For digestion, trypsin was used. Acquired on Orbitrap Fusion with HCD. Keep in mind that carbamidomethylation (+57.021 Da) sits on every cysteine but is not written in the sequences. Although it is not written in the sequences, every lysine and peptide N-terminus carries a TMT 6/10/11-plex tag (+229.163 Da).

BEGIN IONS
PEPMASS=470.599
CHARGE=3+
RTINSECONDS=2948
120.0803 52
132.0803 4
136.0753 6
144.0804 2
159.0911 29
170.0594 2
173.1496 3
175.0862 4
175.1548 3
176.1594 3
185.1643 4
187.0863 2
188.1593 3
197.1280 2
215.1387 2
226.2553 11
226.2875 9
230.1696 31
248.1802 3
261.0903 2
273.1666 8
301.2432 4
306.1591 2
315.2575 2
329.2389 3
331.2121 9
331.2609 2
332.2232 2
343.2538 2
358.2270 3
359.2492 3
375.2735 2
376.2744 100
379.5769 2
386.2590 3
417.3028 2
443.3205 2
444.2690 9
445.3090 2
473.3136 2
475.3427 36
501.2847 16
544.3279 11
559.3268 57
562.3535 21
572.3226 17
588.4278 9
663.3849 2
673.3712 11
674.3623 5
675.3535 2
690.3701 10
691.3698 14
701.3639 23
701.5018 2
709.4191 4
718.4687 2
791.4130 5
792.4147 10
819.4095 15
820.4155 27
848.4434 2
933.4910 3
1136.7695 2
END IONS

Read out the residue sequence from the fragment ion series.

From precursor m/z 470.599 and charge 3+, the neutral mass comes to 1408.775 Da.

y series, C-terminal end first, starting from the mass of water plus a proton (19.018):
y1 376.2744: +357.2566 = K(+229.16)
y2 562.3535: +186.0791 = W
y3 709.4191: +147.0656 = F
From the end of the y ladder to the whole peptide (MH+): 700.36 = a gap of unknown composition

b fragments, read from the N-terminus, starting with one proton (1.007):
b1 329.2389: +328.2316 = V with the terminal +229.16
b2 444.2690: +115.0301 = D
b3 501.2847: +57.0157 = G
b4 572.3226: +71.0379 = A
b5 701.3639: +129.0413 = E
b6 848.4434: +147.0795 = F
The last b ion falls 543.33 short of MH+ minus water, which corresponds to a gap that could be K(+229.16) + W

The peptide VDGAEFWK is the match, with a theoretical mass of 1408.776 Da.

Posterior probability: 0.99
Annotation: 376.27: y1, 562.35: y2, 709.42: y3, 329.24: b1, 444.27: b2, 501.28: b3, 572.32: b4, 701.36: b5, 848.44: b6, 359.25: y1-NH3, 273.17: y2-NH3++, 301.24: a1, 544.33: a4, 673.37: a5, 120.08: imm. F, 159.09: imm. W, 230.17: tag ion